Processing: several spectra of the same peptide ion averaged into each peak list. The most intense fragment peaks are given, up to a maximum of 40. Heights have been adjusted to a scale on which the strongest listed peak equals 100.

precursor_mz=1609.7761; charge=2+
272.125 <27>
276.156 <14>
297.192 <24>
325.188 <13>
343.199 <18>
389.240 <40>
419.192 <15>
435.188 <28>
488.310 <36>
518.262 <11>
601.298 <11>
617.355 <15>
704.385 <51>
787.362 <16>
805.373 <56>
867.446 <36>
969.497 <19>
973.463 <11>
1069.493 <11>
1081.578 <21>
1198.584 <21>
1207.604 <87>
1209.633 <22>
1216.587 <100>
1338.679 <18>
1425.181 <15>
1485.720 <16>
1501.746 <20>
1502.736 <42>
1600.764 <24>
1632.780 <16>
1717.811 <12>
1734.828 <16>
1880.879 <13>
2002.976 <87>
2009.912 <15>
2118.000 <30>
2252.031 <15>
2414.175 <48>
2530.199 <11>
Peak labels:
276.156 y(2) +EK
389.240 y(3) +L
488.310 y(4) +V
617.355 y(5) +E
704.385 y(6) +S
867.446 y(7) +Y
1081.578 y(9) +LT
1209.633 y(10) +Q
1338.679 y(11) +E
1501.746 y(12) +Y
1632.780 y(13) +M
2002.976 y(17)
2118.000 y(18) +D
2414.175 y(21) +PAK
1207.604 y(21) 2+
1502.736 y(27) 2+
272.125 b(3) +VDG
518.262 b(5) +VF
805.373 b(8) +TAD
973.463 b(10) +PA
1216.587 b(12) +KD
1485.720 b(15) +PTA
1717.811 b(17) +TM
1880.879 b(18) +Y
2009.912 b(19) +E
1069.493 b(20) 2+ +Q
601.298 b(6)-H2O
787.362 b(8)-H2O
1198.584 b(12)-H2O
1600.764 p-H2O 2+
297.192 int PAK
325.188 int QLT-H2O
343.199 int QLT
419.192 int DGVF
435.188 int FTAD
Top hit: VDGVFTADPAKDPTATMYEQLTYSEVLEK, 98%
PTMs: none
Share of listed intensity explained: 93%
Bond coverage: 19 of 28
Species: Escherichia coli

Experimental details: Derived from Escherichia coli. The fragments were produced by HCD.